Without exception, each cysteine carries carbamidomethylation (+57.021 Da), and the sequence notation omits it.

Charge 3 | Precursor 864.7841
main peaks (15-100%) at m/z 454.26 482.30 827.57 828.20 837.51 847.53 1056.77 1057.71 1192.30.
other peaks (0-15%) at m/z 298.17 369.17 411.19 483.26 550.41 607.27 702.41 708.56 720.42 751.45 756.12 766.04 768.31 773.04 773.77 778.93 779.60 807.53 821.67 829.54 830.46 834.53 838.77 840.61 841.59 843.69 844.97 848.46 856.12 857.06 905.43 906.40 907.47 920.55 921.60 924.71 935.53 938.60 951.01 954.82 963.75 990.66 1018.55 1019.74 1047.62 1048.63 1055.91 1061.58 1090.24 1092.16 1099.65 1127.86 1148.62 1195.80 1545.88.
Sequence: LPEAAPDLIKPNSVELGQLCGADGK
P(correct): 90%
Calculated mass: 2591.3265 Da | Precursor error: +1.5 ppm | Bond coverage: 10 of 24 | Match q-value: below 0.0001
Annotated peaks:
  482.30 b5
  828.20 y16-18^2
  454.26 a5
  905.43 y9
  920.55 b9
  773.04 y15^2
  848.46 y8
  607.27 y6
  1055.91 y20^2
  906.40 y9 isotope
  411.19 b4
  807.53 b8
  921.60 b9 isotope
  483.26 b5 isotope
  702.41 y7-18
  1018.55 y10
  720.42 y7
  778.93 b15-18^2

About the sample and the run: Organism of origin: Cutibacterium granulosum DSM 20700. The protein sample was treated with trypsin for digestion. The fragmentation method was CID, and the measurements were made on Orbitrap Fusion Lumos. Low-resolution MS/MS; allow 0.5 m/z on fragment masses.